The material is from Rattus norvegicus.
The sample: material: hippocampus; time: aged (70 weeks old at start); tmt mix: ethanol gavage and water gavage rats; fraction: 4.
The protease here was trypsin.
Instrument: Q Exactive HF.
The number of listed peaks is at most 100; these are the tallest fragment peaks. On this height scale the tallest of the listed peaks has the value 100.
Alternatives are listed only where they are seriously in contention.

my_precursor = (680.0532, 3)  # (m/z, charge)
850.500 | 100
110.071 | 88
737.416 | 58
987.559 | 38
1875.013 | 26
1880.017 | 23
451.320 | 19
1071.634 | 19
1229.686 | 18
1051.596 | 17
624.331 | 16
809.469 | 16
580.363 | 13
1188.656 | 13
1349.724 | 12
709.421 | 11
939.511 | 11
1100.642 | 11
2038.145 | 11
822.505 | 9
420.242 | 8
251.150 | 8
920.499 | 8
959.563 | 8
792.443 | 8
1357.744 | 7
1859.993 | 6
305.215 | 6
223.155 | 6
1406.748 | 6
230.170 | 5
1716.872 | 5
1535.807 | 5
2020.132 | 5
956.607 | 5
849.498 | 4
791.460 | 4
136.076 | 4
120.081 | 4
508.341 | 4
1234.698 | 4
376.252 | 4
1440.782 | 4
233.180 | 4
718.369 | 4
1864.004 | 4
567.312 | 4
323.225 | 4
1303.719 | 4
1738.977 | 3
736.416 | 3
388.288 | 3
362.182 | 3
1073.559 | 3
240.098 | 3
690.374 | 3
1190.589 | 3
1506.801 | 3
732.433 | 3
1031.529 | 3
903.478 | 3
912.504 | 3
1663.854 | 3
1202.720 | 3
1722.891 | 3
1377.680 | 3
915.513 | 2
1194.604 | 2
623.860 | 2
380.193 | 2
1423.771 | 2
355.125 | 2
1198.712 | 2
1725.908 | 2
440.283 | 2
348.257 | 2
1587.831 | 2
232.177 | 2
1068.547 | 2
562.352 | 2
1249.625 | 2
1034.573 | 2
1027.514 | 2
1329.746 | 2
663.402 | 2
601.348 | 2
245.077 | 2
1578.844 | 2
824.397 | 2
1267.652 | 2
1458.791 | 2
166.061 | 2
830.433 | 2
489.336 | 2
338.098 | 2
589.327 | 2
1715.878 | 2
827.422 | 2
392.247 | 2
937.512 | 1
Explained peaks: 451.320 (y1) | 580.363 (y2) | 809.469 (y4) | 1051.596 (y6) | 1188.656 (y7) | 420.242 (b1) | 567.312 (b2) | 624.331 (b3) | 737.416 (b4) | 850.500 (b5) | 987.559 (b6) | 1100.642 (b7) | 1229.686 (b8) | 1357.744 (b9) | 1458.791 (b10) | 1587.831 (b11) | 562.352 (y2-18) | 663.402 (y3-18) | 791.460 (y4-18) | 792.443 (y4-17) | 920.499 (y5-18) | 1034.573 (y6-17) | 1440.782 (b10-18) | 392.247 (a1) | 709.421 (a4) | 822.505 (a5) | 959.563 (a6) | 1329.746 (a9) | 2038.145 (parent) | 223.155 (int LH-28) | 251.150 (int LH) | 362.182 (int HLE-18) | 380.193 (int HLE) | 110.071 (Imm-H) | 120.081 (Imm-F) | 305.215 (cleaved tag)
Interpretation: [TMTpro]-DFGLLHLEQTEK[TMTpro]
Confidence: 0.99
Could also be: nothing close
Molecular formula: C80[13C]14H150N18[15N]4O27
Theoretical neutral mass: 2037.1392 Da
Share of listed intensity explained: 67%
Bonds covered: 11 of 11
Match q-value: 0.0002